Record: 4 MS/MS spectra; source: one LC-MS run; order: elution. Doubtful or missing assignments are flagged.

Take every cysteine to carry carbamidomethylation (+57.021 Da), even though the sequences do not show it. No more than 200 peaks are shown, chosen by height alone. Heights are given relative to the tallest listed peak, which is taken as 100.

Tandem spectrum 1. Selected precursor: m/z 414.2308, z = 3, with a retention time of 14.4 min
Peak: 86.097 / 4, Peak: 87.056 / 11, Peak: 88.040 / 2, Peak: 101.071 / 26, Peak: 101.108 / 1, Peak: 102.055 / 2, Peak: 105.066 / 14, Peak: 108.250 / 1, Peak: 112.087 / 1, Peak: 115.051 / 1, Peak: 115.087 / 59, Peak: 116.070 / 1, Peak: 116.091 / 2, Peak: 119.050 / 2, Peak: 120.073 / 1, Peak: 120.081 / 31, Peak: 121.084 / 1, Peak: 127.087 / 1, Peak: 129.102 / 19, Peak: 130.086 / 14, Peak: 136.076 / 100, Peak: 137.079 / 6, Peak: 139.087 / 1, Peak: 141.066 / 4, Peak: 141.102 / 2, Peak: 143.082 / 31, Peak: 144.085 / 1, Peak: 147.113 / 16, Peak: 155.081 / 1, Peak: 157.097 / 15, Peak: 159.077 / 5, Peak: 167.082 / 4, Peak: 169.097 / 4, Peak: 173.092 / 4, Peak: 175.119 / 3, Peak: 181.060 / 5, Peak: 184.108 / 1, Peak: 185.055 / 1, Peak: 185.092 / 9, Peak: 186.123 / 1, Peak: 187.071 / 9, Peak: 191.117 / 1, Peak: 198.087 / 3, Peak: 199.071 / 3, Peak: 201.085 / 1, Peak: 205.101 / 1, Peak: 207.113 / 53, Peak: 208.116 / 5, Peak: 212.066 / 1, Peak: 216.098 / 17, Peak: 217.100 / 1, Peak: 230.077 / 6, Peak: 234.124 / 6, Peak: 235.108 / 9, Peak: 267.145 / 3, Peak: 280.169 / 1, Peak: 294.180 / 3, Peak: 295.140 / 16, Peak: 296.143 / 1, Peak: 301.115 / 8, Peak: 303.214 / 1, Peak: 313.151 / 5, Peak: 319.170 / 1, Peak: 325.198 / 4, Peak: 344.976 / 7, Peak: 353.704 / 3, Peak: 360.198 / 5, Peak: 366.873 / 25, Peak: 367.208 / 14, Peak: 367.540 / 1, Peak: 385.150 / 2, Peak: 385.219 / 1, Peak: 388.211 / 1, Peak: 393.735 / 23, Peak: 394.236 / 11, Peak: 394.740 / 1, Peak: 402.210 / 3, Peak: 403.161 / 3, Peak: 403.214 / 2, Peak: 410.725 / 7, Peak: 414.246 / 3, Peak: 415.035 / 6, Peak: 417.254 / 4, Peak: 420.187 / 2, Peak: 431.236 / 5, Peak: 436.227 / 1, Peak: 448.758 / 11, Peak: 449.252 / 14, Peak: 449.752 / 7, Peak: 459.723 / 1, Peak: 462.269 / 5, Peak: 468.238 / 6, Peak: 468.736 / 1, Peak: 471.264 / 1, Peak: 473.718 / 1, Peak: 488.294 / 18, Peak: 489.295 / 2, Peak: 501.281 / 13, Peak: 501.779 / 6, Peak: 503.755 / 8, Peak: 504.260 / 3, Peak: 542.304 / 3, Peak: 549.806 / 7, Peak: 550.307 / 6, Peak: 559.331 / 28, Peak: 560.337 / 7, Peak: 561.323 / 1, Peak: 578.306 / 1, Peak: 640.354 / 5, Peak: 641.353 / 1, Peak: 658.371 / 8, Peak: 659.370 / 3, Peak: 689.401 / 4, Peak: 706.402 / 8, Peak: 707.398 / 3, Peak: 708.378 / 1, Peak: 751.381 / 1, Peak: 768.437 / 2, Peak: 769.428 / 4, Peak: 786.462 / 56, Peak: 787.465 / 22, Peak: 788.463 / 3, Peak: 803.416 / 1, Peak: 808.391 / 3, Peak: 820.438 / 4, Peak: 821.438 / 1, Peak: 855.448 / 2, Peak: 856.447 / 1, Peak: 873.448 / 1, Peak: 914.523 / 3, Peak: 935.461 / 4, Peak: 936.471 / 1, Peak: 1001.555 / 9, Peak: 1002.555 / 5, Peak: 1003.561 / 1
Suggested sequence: AAPSQPARPAFK - 99%
Interpreted peaks: 101.071: Imm-Q; 101.108: Imm-K; 112.087: Imm-R-NH3; 115.087: a2; 116.091: a2 isotope; 120.081: Imm-F; 121.084: Imm-F isotope; 129.102: y1-H2O; 130.086: y1-NH3; 143.082: b2; 144.085: b2 isotope; 147.113: y1; 294.180: y2; 295.140: int. PSQ-H2O; 296.143: int. PSQ-H2O isotope; 313.151: int. PSQ; 325.198: int. PAR; 366.873: y10+++; 367.208: y10+++ isotope; 367.540: y10+++ 2nd isotope; 385.219: y7-NH3++; 393.735: y7++; 394.236: y7++ isotope; 394.740: y7++ 2nd isotope; 449.252: y8-NH3++; 449.752: y8-NH3++ isotope; 462.269: y4; 501.281: y9++; 501.779: y9++ isotope; 549.806: y10++; 550.307: y10++ isotope; 640.354: int. PARPAF; 641.353: int. PARPAF isotope; 689.401: y6; 769.428: y7-NH3; 786.462: y7; 787.465: y7 isotope; 788.463: y7 2nd isotope; 914.523: y8; 1001.555: y9; 1002.555: y9 isotope; 1003.561: y9 2nd isotope
Further peaks fit a co-eluting peptide: AYADNFAANRK (3+, m/z 414.21): 235.108: b2; 303.214: y2; 417.254: y3; 488.294: y4; 559.331: y5; 706.402: y6; 820.438: y7

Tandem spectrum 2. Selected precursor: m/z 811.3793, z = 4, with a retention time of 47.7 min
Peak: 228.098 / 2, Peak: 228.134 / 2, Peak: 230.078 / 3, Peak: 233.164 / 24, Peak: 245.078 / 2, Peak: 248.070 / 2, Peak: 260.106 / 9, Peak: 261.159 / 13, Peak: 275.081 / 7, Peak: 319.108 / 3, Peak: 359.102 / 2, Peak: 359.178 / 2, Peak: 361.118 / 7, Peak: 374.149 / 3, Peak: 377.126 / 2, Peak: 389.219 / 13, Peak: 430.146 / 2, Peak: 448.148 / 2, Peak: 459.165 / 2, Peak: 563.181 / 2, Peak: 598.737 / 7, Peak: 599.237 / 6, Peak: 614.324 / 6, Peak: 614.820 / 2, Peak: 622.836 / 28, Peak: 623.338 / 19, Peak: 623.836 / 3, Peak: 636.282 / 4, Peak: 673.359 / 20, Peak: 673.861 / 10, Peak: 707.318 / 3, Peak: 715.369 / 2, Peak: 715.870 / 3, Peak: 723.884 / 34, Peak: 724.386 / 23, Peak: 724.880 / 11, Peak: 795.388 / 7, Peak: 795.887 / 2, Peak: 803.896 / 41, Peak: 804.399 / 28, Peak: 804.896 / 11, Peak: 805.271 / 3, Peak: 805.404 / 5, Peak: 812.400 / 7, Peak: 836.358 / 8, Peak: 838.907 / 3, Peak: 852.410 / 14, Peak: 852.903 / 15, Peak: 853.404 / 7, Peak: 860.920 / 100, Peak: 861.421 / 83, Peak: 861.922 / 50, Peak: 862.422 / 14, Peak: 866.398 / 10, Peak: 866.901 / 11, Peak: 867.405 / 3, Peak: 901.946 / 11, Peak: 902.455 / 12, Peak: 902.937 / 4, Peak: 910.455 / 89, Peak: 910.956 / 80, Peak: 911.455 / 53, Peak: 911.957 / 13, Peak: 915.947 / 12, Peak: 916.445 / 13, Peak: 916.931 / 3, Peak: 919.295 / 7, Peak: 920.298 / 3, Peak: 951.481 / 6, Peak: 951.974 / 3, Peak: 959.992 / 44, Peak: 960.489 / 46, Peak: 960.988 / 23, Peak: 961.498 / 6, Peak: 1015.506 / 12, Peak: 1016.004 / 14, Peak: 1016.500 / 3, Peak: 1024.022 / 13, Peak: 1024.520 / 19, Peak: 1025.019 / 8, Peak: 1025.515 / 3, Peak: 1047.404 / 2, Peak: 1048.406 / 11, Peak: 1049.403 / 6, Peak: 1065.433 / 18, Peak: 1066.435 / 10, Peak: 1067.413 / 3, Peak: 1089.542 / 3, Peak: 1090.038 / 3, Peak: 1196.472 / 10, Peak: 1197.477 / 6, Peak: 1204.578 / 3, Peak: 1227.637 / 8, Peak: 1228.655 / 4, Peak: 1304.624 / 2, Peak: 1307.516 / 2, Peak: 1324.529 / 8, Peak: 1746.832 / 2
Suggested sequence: FLQSCAEDNMQVVNCTTPANYFHALRR - 99%
Interpreted peaks: 228.134: int. QV; 230.078: int. DN; 233.164: a2; 245.078: int. ED; 248.070: int. SC; 260.106: int. MQ; 261.159: b2; 275.081: int. NC; 319.108: int. SCA; 361.118: int. CAE; 374.149: int. NMQ; 389.219: b3; 448.148: int. SCAE; 614.324: y10-NH3++; 622.836: y10++; 623.338: y10++ isotope; 623.836: y10++ 2nd isotope; 636.282: b5; 673.359: y11++; 673.861: y11++ isotope; 707.318: b6; 715.369: y12-NH3++; 715.870: y12-NH3++ isotope; 723.884: y12++; 724.386: y12++ isotope; 795.388: y13-NH3++; 795.887: y13-NH3++ isotope; 803.896: y13++; 804.399: y13++ isotope; 804.896: y13++ 2nd isotope; 805.404: y13++ 3rd isotope; 836.358: b7; 852.410: y14-NH3++; 860.920: y14++; 861.421: y14++ isotope; 861.922: y14++ 2nd isotope; 862.422: y14++ 3rd isotope; 901.946: y15-NH3++; 902.455: y15-NH3++ isotope; 910.455: y15++; 910.956: y15++ isotope; 911.455: y15++ 2nd isotope; 911.957: y15++ 3rd isotope; 951.481: y16-NH3++; 959.992: y16++; 960.489: y16++ isotope; 960.988: y16++ 2nd isotope; 961.498: y16++ 3rd isotope; 1015.506: y17-NH3++; 1016.004: y17-NH3++ isotope; 1016.500: y17-NH3++ 2nd isotope; 1024.022: y17++; 1024.520: y17++ isotope; 1025.019: y17++ 2nd isotope; 1025.515: y17++ 3rd isotope; 1048.406: b9-NH3; 1049.403: b9-NH3 isotope; 1065.433: b9; 1066.435: b9 isotope; 1089.542: y18++; 1090.038: y18++ isotope; 1196.472: b10; 1197.477: b10 isotope; 1227.637: y10-NH3; 1307.516: b11-NH3; 1324.529: b11

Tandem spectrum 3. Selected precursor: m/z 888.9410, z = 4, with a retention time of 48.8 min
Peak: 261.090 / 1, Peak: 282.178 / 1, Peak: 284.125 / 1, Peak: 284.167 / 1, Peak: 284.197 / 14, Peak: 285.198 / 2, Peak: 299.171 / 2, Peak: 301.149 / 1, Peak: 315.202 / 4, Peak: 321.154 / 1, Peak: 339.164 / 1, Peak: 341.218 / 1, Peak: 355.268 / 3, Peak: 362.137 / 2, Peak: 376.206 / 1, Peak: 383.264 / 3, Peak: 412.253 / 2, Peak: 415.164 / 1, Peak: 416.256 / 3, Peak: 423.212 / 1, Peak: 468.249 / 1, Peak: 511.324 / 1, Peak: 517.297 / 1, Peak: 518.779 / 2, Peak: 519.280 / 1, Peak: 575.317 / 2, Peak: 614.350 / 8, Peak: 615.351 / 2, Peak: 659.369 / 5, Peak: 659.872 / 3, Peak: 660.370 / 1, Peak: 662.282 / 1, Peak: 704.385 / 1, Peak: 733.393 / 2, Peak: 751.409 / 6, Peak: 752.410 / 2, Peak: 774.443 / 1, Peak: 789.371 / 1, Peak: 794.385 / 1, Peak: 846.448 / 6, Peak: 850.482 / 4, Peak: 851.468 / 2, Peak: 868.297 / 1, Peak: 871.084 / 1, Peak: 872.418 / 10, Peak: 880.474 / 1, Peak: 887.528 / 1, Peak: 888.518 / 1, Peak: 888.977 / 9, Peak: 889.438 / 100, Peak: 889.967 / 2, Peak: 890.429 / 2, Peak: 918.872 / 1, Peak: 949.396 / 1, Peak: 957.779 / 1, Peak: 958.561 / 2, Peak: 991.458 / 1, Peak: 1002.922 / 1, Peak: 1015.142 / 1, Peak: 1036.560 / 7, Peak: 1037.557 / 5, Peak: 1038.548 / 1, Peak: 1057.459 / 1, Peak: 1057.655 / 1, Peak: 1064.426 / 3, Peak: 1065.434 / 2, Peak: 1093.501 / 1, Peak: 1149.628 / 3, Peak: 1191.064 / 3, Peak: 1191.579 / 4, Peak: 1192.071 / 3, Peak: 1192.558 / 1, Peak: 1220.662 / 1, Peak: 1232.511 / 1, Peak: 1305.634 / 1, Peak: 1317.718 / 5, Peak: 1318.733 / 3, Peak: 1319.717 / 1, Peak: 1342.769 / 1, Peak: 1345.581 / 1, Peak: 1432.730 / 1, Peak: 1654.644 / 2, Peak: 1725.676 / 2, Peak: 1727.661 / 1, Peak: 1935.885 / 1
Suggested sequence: VALVQATMETQPVAHDGDAADDPAIWVHPTTPAK - 90%
Interpreted peaks: 261.090: int. ME; 282.178: int. PAI; 284.125: int. DPA; 284.167: y8+++; 284.197: b3; 285.198: b3 isotope; 299.171: y6-NH3++; 301.149: int. QAT; 315.202: y3; 341.218: int. LVQ; 355.268: a4; 362.137: int. TME; 376.206: y7++; 383.264: b4; 412.253: int. ALVQ; 416.256: y4; 423.212: int. WVH; 511.324: b5; 517.297: y5; 518.779: y9++; 519.280: y9++ isotope; 575.317: y10++; 614.350: y6; 615.351: y6 isotope; 659.369: y12++; 659.872: y12++ isotope; 660.370: y12++ 2nd isotope; 704.385: int. PAIWVH; 733.393: y7-H2O; 751.409: y7; 752.410: y7 isotope; 794.385: y23+++; 850.482: y8; 1036.560: y9; 1037.557: y9 isotope; 1149.628: y10; 1191.064: y23++; 1220.662: y11; 1305.634: y25++; 1317.718: y12; 1432.730: y13

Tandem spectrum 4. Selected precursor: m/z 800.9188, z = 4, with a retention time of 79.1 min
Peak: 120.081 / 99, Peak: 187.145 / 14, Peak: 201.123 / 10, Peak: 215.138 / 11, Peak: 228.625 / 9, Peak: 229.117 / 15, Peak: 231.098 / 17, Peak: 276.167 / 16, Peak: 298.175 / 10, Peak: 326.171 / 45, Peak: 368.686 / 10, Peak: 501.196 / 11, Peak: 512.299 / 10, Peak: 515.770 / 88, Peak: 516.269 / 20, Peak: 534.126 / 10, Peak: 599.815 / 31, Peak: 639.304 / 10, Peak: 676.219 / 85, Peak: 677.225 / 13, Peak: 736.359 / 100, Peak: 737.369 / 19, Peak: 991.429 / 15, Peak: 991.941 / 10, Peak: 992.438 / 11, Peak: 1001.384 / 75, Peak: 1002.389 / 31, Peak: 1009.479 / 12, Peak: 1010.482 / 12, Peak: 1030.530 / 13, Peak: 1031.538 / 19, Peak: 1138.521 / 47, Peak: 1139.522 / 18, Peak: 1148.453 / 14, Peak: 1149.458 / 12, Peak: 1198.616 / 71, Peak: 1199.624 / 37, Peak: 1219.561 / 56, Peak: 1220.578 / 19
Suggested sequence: LDADFDRTVADIITLTEIPAPPFKEEQR - 60%
Interpreted peaks: 120.081: Imm-F; 187.145: int. IT-CO; 201.123: a2; 215.138: int. IT; 229.117: b2; 231.098: int. TE; 515.770: y8++; 516.269: y8++ isotope; 599.815: y10++; 1030.530: y8; 1198.616: y10; 1199.624: y10 isotope; 1219.561: b11

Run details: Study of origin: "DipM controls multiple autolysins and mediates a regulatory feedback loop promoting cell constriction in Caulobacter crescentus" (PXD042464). The sample derives from Caulobacter vibrioides. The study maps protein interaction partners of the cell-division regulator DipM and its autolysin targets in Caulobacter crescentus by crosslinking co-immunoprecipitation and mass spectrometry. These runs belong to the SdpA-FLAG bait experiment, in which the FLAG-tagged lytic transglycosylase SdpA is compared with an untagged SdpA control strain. Experimental condition: strain: NA1000 derivative; material: cells; extract: anti-FLAG co-immunoprecipitation after formaldehyde crosslinking. Protease for the digest: trypsin. Recorded with HCD fragmentation (instrument: Q Exactive Plus).